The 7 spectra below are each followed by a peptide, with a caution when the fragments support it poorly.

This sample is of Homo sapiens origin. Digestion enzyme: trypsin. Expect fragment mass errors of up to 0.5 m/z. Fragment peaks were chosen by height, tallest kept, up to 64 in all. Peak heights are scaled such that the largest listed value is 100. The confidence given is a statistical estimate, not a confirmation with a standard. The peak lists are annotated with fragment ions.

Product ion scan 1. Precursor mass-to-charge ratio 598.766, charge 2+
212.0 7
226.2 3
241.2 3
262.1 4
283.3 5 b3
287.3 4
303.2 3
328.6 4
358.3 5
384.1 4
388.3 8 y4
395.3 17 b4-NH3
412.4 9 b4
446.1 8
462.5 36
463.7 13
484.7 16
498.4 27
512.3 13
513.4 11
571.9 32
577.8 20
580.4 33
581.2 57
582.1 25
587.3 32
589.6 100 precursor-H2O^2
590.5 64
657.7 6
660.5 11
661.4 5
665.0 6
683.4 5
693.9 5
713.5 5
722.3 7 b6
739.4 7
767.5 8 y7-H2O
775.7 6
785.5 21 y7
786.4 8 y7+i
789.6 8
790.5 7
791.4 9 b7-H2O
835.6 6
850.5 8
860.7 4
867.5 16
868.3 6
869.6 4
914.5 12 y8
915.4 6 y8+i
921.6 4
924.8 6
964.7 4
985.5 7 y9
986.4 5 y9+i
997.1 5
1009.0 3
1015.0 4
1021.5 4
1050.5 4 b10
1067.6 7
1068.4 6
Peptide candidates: {"[+26.0157]-ANAEYM[+15.9949]SPSGK": "80%", "anything else": "20%"}
Precursor neutral mass: 1195.517 Da

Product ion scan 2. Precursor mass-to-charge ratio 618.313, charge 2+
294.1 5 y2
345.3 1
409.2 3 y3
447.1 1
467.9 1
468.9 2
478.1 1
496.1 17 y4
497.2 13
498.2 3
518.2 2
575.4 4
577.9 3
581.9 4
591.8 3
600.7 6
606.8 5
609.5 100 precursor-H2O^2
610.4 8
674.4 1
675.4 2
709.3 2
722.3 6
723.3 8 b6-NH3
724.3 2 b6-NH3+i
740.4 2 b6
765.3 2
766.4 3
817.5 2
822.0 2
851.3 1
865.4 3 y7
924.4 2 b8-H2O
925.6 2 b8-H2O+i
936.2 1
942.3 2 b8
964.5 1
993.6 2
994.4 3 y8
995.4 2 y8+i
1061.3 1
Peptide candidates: {"QLEE[+14.0157]LLSDM[+15.9949]K": "45%", "QLE[+14.0157]ELLSDM[+15.9949]K": "45%"}
These differ only in where the modification sits.
Precursor neutral mass: 1234.611 Da

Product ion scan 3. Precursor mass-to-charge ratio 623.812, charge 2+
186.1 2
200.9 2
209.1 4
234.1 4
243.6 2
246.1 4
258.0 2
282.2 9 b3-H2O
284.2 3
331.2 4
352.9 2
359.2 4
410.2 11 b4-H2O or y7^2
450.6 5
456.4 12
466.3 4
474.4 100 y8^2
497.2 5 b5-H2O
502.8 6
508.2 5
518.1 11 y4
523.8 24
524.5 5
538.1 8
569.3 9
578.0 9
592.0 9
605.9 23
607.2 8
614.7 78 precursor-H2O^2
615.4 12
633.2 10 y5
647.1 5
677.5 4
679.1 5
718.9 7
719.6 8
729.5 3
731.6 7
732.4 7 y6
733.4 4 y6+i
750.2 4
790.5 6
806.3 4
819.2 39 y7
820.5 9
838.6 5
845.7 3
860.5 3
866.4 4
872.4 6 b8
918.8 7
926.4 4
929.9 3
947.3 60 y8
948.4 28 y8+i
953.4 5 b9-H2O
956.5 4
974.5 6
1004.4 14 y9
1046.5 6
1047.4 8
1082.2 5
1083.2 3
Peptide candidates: {"EIGQSVDE[+14.0157]VEK": "85%", "anything else": "15%"}
Modified residues: methylation on E8
Precursor neutral mass: 1245.609 Da

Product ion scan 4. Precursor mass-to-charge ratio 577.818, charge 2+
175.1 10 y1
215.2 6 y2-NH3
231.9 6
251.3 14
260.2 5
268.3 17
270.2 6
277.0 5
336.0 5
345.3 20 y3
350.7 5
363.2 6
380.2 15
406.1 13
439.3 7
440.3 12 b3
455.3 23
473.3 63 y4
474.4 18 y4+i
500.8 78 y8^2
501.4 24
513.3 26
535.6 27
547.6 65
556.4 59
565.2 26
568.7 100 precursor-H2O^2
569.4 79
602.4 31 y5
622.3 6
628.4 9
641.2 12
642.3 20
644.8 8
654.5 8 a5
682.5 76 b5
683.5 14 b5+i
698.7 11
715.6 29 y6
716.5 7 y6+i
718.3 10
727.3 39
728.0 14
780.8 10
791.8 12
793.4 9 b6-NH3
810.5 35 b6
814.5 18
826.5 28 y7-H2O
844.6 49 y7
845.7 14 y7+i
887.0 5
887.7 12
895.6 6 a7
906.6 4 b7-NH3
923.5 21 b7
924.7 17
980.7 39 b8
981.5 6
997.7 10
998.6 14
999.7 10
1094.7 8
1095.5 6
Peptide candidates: {"[+26.0157]-QRELEQLGR": "85%", "anything else": "15%"}
Modified residues: an acetaldehyde adduct on the N-terminus
Precursor neutral mass: 1153.621 Da

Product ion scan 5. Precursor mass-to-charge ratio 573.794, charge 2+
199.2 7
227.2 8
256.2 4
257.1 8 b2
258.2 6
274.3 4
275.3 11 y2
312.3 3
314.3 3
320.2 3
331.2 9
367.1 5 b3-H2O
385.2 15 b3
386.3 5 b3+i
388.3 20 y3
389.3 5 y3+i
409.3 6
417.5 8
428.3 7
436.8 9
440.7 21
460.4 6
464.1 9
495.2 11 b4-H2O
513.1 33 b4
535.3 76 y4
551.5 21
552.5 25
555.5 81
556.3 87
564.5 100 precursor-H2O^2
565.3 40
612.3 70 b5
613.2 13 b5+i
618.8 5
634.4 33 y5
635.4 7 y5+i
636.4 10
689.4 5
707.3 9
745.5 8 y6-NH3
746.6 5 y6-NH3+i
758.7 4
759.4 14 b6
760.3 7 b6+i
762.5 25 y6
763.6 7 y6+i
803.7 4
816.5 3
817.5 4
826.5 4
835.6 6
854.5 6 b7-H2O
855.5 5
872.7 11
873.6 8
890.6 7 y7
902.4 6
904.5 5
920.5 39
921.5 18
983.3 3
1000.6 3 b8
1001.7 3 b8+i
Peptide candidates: {"[+26.0157]-DDQQVFIQK": "80%", "anything else": "20%"}
Precursor neutral mass: 1145.573 Da

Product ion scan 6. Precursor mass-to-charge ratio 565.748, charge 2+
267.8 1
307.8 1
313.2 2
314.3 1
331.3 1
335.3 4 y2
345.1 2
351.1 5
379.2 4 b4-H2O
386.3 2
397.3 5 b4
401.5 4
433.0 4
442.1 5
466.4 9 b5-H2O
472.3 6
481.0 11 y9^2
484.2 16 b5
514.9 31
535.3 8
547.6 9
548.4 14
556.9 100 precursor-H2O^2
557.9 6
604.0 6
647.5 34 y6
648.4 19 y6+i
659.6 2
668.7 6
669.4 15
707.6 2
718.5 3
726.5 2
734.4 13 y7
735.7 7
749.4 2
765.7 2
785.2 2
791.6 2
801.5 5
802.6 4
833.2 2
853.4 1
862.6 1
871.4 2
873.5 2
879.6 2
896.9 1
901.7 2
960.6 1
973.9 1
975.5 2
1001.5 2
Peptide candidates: {"[+26.0157]-SGPESPGSAC[+57.0215]R": "85%", "anything else": "15%"}
Modified residues: an acetaldehyde adduct on the N-terminus and carbamidomethylation on C10
Precursor neutral mass: 1129.481 Da

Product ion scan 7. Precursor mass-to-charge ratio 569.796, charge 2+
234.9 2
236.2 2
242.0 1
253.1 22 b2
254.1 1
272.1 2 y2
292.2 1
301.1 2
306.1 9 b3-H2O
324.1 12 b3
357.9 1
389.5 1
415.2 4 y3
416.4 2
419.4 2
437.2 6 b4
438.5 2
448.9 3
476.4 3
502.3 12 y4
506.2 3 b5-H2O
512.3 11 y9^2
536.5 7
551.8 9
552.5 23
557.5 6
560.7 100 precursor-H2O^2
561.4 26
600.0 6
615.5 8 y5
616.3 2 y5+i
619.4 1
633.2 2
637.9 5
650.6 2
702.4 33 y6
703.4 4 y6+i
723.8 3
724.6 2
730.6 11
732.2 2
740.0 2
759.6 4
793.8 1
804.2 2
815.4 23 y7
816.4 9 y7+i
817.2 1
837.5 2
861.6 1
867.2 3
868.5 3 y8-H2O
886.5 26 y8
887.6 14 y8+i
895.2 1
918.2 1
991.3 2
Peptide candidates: {"DHAISLSE[+14.0157]PR": "90%"}
Modified residues: methylation on E8
Precursor neutral mass: 1137.577 Da